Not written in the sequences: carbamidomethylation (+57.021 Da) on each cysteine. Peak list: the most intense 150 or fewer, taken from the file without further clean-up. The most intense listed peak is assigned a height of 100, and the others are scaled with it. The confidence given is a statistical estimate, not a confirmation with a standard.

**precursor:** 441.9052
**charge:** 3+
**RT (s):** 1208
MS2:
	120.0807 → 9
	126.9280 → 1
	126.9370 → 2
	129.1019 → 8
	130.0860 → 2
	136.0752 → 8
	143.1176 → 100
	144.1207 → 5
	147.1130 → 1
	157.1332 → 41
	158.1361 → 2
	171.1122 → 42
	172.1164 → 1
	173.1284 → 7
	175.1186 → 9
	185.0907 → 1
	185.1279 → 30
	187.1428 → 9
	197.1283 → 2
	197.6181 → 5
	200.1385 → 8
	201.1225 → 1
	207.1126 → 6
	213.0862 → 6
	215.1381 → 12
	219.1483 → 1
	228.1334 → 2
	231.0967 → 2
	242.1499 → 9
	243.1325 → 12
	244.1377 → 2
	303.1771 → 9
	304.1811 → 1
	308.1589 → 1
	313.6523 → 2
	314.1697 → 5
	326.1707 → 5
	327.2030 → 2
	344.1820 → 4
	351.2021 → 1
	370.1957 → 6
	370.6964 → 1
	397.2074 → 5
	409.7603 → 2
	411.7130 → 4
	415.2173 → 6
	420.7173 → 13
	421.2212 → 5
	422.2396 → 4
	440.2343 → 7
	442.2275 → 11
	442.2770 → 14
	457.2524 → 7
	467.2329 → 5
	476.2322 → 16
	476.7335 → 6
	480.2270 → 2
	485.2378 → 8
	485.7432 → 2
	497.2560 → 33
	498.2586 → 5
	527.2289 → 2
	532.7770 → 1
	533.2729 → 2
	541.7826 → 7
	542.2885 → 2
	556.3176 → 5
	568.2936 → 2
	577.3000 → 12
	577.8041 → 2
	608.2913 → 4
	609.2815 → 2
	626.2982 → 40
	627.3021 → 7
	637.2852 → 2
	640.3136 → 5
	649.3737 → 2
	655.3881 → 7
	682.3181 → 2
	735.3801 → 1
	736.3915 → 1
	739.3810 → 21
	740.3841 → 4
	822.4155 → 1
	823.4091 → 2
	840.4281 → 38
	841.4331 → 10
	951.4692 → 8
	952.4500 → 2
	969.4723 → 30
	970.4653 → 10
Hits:
#1 AVALETLEGHQR (near certain)
Modifications: none; Calculated monoisotopic mass: 1322.6943 Da; Mass error: -0.4 ppm; Cleavages seen: 10 of 11; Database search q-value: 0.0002; Protein's organism: Stylophora pistillata
Ions assigned: a2+ (143.1176); b2+ (171.1122); AL-CO internal (157.1332); y5+ (626.2982); y7+ (840.4281); y4+ (497.2560); y8+ (969.4723); AL internal (185.1279); y6+ (739.3810); y8-H2O++ (476.2322); y7++ (420.7173); y10++ (577.3000); TL internal (215.1381); LE internal (243.1325); y7+ iso1 (841.4331); b3+ (242.1499); y1+ (175.1186); y2+ (303.1771); TL-CO internal (187.1428); y8++ (485.2378); y8-H2O+ (951.4692); y3+ (440.2343); y5+ iso1 (627.3021); y9++ (541.7826); ET-H2O internal (213.0862); y8-H2O++ iso1 (476.7335); y6++ (370.1957); ALET internal (415.2173); a2+ iso1 (144.1207); y4+ iso1 (498.2586); ALE internal (314.1697); LET-H2O internal (326.1707); y7++ iso1 (421.2212); y7-H2O++ (411.7130); LET internal (344.1820); y6+ iso1 (740.3841); y5-H2O+ (608.2913); y8-NH3+ (952.4500); y10++ iso1 (577.8041); y5++ (313.6523); ET internal (231.0967); y10-H2O++ (568.2936); AL-CO internal iso1 (158.1361); y9++ iso1 (542.2885); y7-NH3+ (823.4091); TL-H2O internal (197.1283); y8++ iso1 (485.7432); y4-NH3+ (480.2270); y9-NH3++ (533.2729); LE internal iso1 (244.1377); y7-H2O+ (822.4155); y9-H2O++ (532.7770); b2+ iso1 (172.1164); y2+ iso1 (304.1811); y6++ iso1 (370.6964)

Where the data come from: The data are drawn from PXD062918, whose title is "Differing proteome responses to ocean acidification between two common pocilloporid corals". The sample originates from Stylophora pistillata. Sample conditions: material: whole body tissue; treatment: seawater pCO2 ~940 ppm; time: 62 days; medium: seawater at 28 C; method: Q Exactive HF, label-free. Digestion enzyme: trypsin. How were the ions fragmented? By HCD.